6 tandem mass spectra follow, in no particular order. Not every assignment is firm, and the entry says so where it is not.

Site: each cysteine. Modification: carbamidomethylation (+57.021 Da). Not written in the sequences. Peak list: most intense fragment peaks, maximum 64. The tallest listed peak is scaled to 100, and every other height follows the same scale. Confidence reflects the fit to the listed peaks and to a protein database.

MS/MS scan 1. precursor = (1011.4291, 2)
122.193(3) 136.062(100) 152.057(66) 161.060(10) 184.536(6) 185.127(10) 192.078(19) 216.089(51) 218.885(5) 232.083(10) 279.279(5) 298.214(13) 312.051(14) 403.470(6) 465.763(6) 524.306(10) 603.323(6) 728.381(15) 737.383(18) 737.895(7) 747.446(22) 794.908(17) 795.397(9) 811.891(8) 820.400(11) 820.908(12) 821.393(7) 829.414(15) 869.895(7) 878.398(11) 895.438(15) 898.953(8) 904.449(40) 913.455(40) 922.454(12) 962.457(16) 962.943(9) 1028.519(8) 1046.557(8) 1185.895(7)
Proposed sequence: APS(ph)DSSLGTPS(ph)DGR(+10)PELR(+10)
Estimated probability: 0.45
Not ruled out: APS(ph)DSSLGT(ph)PSDGR(+10)PELR(+10) (0.20); APS(ph)DSS(ph)LGTPSDGR(+10)PELR(+10) (0.15); APS(ph)DS(ph)SLGTPSDGR(+10)PELR(+10) (0.15)
Localization is not certain.
Species: Homo sapiens
Fragment ions, taking the likeliest candidate: 185.127 [y1], 298.214 [y2], 524.306 [y4], 747.446 [y6], 1028.519 [y9-H3PO4], 737.383 [y14-H3PO4(2+)], 794.908 [y15-H3PO4(2+)], 878.398 [y16-H3PO4(2+)], 895.438 [b10-H3PO4], 962.457 [parent-H3PO4(2+)], 737.895 [y14-H3PO4(2+) 13C], 795.397 [y15-H3PO4(2+) 13C], 962.943 [parent-H3PO4(2+) 13C]

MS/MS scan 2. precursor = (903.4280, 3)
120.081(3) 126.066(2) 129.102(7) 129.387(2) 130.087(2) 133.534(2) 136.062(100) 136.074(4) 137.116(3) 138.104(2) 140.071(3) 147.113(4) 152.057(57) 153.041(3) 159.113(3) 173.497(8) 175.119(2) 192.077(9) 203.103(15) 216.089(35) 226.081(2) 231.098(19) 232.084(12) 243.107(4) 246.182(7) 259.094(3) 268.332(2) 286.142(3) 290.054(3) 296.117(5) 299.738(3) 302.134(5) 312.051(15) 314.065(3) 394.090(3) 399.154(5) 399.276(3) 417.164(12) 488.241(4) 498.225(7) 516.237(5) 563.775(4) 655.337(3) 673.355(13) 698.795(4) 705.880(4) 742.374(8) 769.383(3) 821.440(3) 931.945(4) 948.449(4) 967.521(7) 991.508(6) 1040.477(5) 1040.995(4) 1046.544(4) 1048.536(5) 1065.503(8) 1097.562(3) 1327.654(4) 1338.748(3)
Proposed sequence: not identified

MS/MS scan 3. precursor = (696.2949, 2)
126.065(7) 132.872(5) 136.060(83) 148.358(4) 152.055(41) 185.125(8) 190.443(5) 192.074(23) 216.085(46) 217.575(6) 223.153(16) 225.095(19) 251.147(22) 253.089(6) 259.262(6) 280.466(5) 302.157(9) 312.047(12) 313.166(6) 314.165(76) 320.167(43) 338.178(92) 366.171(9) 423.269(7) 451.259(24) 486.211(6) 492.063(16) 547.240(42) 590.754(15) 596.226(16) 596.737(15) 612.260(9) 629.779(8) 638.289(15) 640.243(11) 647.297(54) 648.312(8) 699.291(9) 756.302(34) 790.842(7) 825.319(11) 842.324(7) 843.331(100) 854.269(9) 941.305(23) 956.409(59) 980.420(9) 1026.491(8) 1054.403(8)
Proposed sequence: ISHLSGSGS(ph)GDER(+10)
Estimated probability: 0.80
Not ruled out: ISHLSGS(ph)GSGDER(+10) (0.20)
Localization is not certain.
Species: Homo sapiens
Fragment ions, taking the likeliest candidate: 185.125 [y1], 314.165 [y2], 486.211 [y4], 854.269 [y8], 941.305 [y9], 1054.403 [y10], 596.226 [y11(2+)], 338.178 [b3], 451.259 [b4], 612.260 [y6-H3PO4], 699.291 [y7-H3PO4], 756.302 [y8-H3PO4], 843.331 [y9-H3PO4], 956.409 [y10-H3PO4], 547.240 [y11-H3PO4(2+)], 590.754 [y12-H3PO4(2+)], 320.167 [b3-H2O], 980.420 [b11-H3PO4], 423.269 [a4], 647.297 [parent-H3PO4(2+)], 223.153 [internal-HL-CO], 225.095 [internal-SH], 251.147 [internal-HL], 596.737 [y11(2+) 13C]

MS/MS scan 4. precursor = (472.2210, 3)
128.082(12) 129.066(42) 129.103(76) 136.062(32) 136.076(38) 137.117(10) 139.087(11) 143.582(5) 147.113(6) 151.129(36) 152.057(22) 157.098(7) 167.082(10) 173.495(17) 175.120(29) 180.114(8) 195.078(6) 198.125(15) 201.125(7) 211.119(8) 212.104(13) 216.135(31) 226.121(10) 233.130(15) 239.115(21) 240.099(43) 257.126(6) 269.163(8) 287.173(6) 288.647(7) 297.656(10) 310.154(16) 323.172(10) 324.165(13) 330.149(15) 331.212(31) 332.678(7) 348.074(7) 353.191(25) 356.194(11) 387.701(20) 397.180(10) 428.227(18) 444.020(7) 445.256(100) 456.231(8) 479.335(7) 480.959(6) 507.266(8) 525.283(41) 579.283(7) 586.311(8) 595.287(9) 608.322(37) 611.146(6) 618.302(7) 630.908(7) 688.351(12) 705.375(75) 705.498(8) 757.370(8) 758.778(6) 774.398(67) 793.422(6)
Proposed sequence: QQASKS(ph)PYNGVR
Estimated probability: 0.90
Not ruled out: QQAS(ph)KSPYNGVR (0.05)
Localization is not certain.
Explained intensity: 61%; Bonds covered: 6 of 11; Species: Homo sapiens
Fragment ions, taking the likeliest candidate: 175.120 [y1], 331.212 [y3], 445.256 [y4], 608.322 [y5], 705.375 [y6], 353.191 [y6(2+)], 257.126 [b2], 428.227 [y4-NH3], 688.351 [y6-NH3], 774.398 [y7-H3PO4], 387.701 [y7-H3PO4(2+)], 239.115 [b2-H2O], 240.099 [b2-NH3], 310.154 [b3-H2O], 525.283 [b5-H2O], 129.103 [internal-GV-CO], 157.098 [internal-GV], 198.125 [internal-SK-H2O], 216.135 [internal-SK], 269.163 [internal-ASK-H2O], 287.173 [internal-ASK], 136.076 [imm. Y]

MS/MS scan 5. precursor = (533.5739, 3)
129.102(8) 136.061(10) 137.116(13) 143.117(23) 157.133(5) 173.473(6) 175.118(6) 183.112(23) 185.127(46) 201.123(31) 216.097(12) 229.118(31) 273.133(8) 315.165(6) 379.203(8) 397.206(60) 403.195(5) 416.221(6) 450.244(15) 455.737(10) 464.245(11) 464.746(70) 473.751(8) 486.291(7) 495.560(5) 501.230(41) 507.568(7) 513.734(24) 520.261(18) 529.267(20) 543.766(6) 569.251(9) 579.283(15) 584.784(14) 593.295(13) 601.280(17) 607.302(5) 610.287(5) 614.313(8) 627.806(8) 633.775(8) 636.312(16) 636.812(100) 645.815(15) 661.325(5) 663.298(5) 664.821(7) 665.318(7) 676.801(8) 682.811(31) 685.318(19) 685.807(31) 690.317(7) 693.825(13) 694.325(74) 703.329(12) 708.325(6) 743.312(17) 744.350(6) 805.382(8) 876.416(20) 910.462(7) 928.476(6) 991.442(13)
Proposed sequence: LDSQEPGR(+10)QT(ph)PDR(+10)
Estimated probability: 0.99
Not ruled out: none found
Explained intensity: 49%; Bonds covered: 5 of 12; Species: Homo sapiens
Fragment ions: 185.127 [y1], 397.206 [y3], 513.734 [y8(2+)], 743.312 [y12(2+)], 229.118 [b2], 416.221 [y7-H3PO4(2+)], 928.476 [y8-H3PO4], 464.746 [y8-H3PO4(2+)], 529.267 [y9-H3PO4(2+)], 569.251 [y9-H2O(2+)], 593.295 [y10-H3PO4(2+)], 633.775 [y10-NH3(2+)], 636.812 [y11-H3PO4(2+)], 676.801 [y11-H2O(2+)], 694.325 [y12-H3PO4(2+)], 201.123 [a2], 216.097 [internal-SQ]

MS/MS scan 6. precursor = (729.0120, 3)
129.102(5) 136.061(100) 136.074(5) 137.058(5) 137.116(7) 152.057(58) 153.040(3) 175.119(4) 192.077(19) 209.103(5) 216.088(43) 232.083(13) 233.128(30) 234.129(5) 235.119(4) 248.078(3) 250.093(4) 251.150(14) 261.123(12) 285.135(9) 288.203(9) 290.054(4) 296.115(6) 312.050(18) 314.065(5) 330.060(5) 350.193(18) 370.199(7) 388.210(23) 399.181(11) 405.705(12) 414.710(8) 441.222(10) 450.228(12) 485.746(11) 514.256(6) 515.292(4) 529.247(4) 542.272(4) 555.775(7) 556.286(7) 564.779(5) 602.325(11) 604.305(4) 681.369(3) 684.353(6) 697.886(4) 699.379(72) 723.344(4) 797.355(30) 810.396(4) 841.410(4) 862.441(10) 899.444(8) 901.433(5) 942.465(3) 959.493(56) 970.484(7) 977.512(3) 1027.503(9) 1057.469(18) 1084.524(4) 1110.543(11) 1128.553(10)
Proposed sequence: LHHPAQGSAAGTPYPSS(ph)ASLR
Estimated probability: 0.45
Not ruled out: LHHPAQGSAAGTPYPSSAS(ph)LR (0.45); LHHPAQGSAAGTPYPS(ph)SASLR (0.10)
Localization is not certain.
Species: Homo sapiens
Fragment ions, taking the likeliest candidate: 175.119 [y1], 288.203 [y2], 797.355 [y7], 399.181 [y7(2+)], 1057.469 [y9], 251.150 [b2], 388.210 [b3], 684.353 [b6], 414.710 [b8(2+)], 899.444 [b9], 450.228 [b9(2+)], 970.484 [b10], 485.746 [b10(2+)], 1027.503 [b11], 514.256 [b11(2+)], 1128.553 [b12], 564.779 [b12(2+)], 515.292 [y5-H3PO4], 602.325 [y6-H3PO4], 699.379 [y7-H3PO4], 350.193 [y7-H3PO4(2+)], 862.441 [y8-H3PO4], 959.493 [y9-H3PO4], 370.199 [b3-H2O], 234.129 [b4-H2O(2+)], 810.396 [b8-H2O], 405.705 [b8-H2O(2+)], 441.222 [b9-H2O(2+)], 1110.543 [b12-H2O], 555.775 [b12-H2O(2+)], 604.305 [b13-H2O(2+)], 233.128 [internal-PY-CO], 235.119 [internal-HP], 261.123 [internal-PY], 136.074 [imm. Y], 556.286 [b12-H2O(2+) 13C]

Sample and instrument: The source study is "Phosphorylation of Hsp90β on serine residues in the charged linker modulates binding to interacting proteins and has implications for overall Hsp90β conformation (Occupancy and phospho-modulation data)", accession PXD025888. The sample under study is from Homo sapiens. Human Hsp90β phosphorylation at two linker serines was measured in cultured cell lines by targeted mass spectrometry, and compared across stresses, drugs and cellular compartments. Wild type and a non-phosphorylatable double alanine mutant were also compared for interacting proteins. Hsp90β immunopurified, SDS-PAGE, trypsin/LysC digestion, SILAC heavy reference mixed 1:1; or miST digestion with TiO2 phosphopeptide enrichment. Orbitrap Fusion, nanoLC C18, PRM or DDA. What were the spectra measured on? Orbitrap Fusion.